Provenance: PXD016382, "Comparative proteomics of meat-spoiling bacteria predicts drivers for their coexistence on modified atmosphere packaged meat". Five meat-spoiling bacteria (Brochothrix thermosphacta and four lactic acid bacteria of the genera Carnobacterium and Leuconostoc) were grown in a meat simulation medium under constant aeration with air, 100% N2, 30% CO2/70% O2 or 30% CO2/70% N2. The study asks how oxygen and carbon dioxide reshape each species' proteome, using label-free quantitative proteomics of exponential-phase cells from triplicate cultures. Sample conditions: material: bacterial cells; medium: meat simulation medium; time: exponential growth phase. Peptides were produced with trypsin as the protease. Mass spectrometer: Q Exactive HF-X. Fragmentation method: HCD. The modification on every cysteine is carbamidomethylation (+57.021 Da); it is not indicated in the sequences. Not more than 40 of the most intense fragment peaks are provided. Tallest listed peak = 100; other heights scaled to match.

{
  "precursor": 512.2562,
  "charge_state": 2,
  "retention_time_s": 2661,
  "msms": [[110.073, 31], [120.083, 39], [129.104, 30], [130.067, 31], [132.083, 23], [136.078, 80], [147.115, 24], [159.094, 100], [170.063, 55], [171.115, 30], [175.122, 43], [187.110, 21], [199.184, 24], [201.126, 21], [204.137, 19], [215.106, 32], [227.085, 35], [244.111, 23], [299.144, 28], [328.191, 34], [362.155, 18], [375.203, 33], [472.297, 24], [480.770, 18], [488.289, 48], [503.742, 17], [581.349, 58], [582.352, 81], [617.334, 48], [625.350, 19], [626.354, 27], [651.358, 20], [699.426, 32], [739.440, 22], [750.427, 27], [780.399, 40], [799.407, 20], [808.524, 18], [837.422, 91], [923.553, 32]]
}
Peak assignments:
m/z 175.122: y1
m/z 375.203: y3
m/z 488.289: y4
m/z 617.334: y5
m/z 780.399: y6
m/z 837.422: y7
m/z 244.111: b2
m/z 503.742: p-NH3²⁺
m/z 136.078: Imm-Y
m/z 159.094: Imm-W
Ranking: {"WGYELAER": "high"}
Calculated mass: 1022.4821 Da
Intensity explained: 37%
Bond coverage: 6 of 7
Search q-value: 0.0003
Protein match: Isocitrate dehydrogenase [NADP] (icd, A0A1D2KYG9)
Order taken from the database: A6-E7